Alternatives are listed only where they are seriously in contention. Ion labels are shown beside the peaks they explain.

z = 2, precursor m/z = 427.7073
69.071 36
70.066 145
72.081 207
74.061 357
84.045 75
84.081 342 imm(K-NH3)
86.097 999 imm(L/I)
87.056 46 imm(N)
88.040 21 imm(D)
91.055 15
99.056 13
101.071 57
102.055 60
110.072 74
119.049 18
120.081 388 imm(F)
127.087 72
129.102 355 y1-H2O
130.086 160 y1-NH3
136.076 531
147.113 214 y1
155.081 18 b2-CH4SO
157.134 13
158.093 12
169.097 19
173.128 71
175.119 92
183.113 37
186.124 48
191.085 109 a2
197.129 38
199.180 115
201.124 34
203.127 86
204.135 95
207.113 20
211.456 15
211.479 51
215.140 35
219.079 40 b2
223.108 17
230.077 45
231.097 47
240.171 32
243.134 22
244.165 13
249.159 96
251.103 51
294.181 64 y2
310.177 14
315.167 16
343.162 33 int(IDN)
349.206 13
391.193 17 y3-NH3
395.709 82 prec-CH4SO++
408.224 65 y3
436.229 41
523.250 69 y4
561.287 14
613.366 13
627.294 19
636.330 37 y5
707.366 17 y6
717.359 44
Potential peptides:
* M[+15.9949]AIDNFK	confident
Mods: oxidation on M1
Molecular formula: C37H59N9O12S
Calculated monoisotopic mass: 853.4004 Da
Intensity explained: 51%
Cleavages seen: 6 of 6
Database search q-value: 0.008

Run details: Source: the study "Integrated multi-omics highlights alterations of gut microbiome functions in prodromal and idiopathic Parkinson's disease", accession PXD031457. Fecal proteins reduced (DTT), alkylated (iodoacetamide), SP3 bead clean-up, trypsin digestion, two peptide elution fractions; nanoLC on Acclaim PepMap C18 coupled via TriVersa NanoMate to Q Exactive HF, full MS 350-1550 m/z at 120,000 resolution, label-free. Sample details: organism: human gut metagenome; material: feces. Digestion enzyme: trypsin. Spectra from Q Exactive HF.